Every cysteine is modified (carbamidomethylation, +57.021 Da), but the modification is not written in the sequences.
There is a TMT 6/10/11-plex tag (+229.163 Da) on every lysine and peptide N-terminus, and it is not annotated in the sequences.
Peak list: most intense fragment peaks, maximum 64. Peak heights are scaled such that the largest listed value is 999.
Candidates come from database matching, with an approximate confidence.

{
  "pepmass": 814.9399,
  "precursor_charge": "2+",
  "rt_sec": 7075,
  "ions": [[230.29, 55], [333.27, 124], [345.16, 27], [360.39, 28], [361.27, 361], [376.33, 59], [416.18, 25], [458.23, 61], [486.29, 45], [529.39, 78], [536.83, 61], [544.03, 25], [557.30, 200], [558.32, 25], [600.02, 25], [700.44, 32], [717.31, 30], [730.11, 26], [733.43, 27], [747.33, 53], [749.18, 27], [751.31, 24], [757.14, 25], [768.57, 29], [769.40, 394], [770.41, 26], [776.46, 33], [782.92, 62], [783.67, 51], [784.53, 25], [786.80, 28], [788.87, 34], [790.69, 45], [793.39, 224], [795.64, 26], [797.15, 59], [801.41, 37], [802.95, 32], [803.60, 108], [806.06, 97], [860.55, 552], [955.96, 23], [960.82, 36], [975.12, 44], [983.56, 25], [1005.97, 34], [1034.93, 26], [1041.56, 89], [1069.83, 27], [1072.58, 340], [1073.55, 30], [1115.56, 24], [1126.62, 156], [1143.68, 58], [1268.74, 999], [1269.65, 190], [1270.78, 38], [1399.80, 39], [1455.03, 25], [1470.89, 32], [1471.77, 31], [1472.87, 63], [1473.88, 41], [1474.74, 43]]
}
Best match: MPVPDLTCPLTR 99%
Mods: only the fixed ones
Calculated mass: 1627.8629 Da
Precursor error: +1.5 ppm
Bond coverage: 7 of 11
From protein: AP-1 complex subunit gamma (PAPYR_5154, A0ABQ8UI29)
Position in protein: 659-670
Annotation: {"333.27": "a1", "361.27": "b1", "458.23": "b2", "486.29": "y4", "529.39": "a3", "536.83": "y9 2+", "557.30": "b3", "558.32": "b3 M+1", "747.33": "y6", "751.31": "b5-H2O", "769.40": "b5", "770.41": "b5 M+1", "806.06": "p-H2O 2+", "860.55": "y7", "983.56": "b7", "1072.58": "y9", "1073.55": "y9 M+1", "1115.56": "a8", "1126.62": "b8-NH3", "1143.68": "b8", "1268.74": "y11", "1269.65": "y11 M+1"}

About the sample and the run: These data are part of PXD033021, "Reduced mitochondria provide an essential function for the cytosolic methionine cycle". The sample was obtained from Paratrimastix pyriformis. Sample details: material: cells; tmt channels: differential centrifugation subcellular fractions (LOPIT). Protein digestion was performed with trypsin. Instrument: Orbitrap Fusion; fragmentation: CID. Low-resolution MS/MS; allow 0.5 m/z on fragment masses.